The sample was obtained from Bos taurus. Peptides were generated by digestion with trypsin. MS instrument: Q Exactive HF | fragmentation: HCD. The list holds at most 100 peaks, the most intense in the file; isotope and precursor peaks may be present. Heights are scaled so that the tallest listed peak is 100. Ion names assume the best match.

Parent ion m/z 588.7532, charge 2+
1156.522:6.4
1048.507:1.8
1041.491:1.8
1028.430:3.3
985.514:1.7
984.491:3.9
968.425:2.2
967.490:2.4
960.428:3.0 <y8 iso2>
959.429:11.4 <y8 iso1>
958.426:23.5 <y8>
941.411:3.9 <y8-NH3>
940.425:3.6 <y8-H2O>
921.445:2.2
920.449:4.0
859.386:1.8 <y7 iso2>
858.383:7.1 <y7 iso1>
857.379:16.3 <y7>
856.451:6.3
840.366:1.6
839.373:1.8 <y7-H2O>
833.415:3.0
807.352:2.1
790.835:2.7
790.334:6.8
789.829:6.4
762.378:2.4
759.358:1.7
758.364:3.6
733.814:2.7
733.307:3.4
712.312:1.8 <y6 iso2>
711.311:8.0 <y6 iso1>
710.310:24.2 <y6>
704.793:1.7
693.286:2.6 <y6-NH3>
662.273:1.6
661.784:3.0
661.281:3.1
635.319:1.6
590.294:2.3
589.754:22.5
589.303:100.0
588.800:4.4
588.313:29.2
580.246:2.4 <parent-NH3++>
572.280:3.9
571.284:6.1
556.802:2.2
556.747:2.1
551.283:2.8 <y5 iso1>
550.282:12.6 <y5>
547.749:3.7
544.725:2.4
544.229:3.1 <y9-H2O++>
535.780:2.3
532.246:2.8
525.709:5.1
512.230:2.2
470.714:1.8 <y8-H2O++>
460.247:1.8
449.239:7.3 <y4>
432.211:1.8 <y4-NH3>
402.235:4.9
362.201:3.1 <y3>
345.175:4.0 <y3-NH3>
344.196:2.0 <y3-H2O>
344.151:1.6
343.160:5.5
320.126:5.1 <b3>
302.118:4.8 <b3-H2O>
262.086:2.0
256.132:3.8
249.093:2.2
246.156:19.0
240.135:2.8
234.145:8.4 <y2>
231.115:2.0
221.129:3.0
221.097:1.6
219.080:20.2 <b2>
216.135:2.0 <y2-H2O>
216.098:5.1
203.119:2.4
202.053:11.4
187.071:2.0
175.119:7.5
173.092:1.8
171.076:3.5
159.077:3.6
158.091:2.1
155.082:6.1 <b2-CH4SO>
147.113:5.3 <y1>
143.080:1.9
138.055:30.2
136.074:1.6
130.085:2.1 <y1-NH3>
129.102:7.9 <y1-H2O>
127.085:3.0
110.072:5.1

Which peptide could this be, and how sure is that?
AM(+15.99)TFC(+57.02)TSQSK (prob. 0.99)

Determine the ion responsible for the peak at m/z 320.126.
mz=320.126; ion=b3; description=the first 3 residues (AMT), charge 1+

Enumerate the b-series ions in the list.
b2 and b3.

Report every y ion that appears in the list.
y1, y2, y3, y4, y5, y6, y7 and y8.